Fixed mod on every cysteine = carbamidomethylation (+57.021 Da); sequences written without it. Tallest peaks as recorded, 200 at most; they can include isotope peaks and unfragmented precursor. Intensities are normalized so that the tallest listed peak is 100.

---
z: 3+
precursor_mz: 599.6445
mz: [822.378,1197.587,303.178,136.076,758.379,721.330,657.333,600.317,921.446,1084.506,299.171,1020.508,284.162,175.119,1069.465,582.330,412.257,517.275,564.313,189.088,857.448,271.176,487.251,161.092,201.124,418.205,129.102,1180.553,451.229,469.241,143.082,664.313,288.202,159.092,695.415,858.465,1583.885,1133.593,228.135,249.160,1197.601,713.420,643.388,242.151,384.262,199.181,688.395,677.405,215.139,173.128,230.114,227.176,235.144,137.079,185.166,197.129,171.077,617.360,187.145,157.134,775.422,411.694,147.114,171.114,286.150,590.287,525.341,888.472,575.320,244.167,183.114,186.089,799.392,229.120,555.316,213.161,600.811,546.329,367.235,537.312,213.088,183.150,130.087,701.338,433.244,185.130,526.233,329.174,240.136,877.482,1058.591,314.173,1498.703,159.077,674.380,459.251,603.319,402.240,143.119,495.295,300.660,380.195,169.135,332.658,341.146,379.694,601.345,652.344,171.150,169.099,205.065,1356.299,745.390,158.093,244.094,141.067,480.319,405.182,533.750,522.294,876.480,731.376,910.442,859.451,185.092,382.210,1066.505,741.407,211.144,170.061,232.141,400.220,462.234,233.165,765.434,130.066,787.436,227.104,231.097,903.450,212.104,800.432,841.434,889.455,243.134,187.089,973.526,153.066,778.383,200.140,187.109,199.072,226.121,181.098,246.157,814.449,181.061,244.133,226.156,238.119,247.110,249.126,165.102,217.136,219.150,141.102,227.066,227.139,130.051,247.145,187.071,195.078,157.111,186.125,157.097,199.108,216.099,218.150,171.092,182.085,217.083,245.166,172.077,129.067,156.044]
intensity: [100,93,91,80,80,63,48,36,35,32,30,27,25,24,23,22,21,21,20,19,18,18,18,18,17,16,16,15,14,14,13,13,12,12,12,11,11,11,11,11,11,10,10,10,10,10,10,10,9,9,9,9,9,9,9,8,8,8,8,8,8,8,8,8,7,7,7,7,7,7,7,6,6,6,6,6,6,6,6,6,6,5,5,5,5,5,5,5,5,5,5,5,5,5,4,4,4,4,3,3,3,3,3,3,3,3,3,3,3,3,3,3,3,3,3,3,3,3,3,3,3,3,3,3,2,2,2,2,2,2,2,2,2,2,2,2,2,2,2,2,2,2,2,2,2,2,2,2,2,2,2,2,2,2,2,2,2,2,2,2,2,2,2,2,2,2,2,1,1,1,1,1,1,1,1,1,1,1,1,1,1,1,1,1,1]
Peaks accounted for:
m/z 129.067: internal GA
m/z 136.076: Y immonium
m/z 137.079: Y immonium 13C
m/z 141.067: internal TG-H2O
m/z 143.119: internal LG-CO
m/z 157.134: internal AI-CO
m/z 158.093: y_1-NH3
m/z 159.077: internal TG
m/z 161.092: a_2
m/z 171.077: b_2-H2O
m/z 171.114: internal LG
m/z 173.128: internal VT-CO
m/z 175.119: y_1
m/z 183.114: internal VT-H2O
m/z 185.130: internal AI
m/z 186.089: internal GGA
m/z 187.145: internal TL-CO
m/z 189.088: b_2
m/z 197.129: internal TL-H2O
m/z 199.181: internal IL-CO
m/z 201.124: internal VT
m/z 205.065: internal GM[Oxidation]
m/z 215.139: internal TL
m/z 216.099: internal DQ-CO
m/z 227.176: internal IL
m/z 228.135: internal LGG
m/z 242.151: internal GAI
m/z 244.094: internal DQ
m/z 247.110: internal M[Oxidation]V
m/z 284.162: b_3-H2O
m/z 286.150: y_2-NH3
m/z 299.171: internal LGGA
m/z 300.660: y_5-CH4SO(2+)
m/z 303.178: y_2
m/z 332.658: y_5(2+)
m/z 379.694: y_7-CH4SO(2+)
m/z 405.182: internal VTGM[Oxidation]
m/z 411.694: y_7(2+)
m/z 418.205: y_3
m/z 469.241: b_6-H2O
m/z 487.251: b_6
m/z 517.275: y_4
m/z 533.750: y_9-H2O(2+)
m/z 582.330: b_7-H2O
m/z 657.333: y_6-CH4SO
m/z 664.313: y_5
m/z 695.415: b_8-H2O
m/z 713.420: b_8
m/z 721.330: y_6
m/z 758.379: y_7-CH4SO
m/z 822.378: y_7
m/z 857.448: y_8-CH4SO
m/z 858.465: b_9-H2O
m/z 876.480: b_9
m/z 921.446: y_8
m/z 1020.508: y_9-CH4SO
m/z 1058.591: b_11-H2O
m/z 1066.505: y_9-H2O
m/z 1084.506: y_9
m/z 1133.593: y_10-CH4SO
m/z 1197.587: y_10
Possible sequences:
#1 STLGGAILYVTGM[Oxidation]VDQR, 99%
Mods: oxidation on M13; Formula: C77H129N21O26S; Explained intensity: 64%; Cleavages seen: 12 of 16; Protein's organism: Sordaria macrospora; Observed mass: 1795.912 Da; Order not fixed by the main ion series: S1-T2, L3-A6

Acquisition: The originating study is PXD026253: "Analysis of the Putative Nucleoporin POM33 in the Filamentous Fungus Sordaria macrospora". The biological material was derived from Sordaria macrospora. Sample conditions: material: mycelium; medium: biomalt maize medium (BMM), liquid; time: 3 days growth; extract: anti-TagRFP-T pulldown, in-gel tryptic digest. The digestion used trypsin. Analysis was carried out on Q Exactive HF. Fragments with a clear isotope pattern were recalculated as singly charged ions.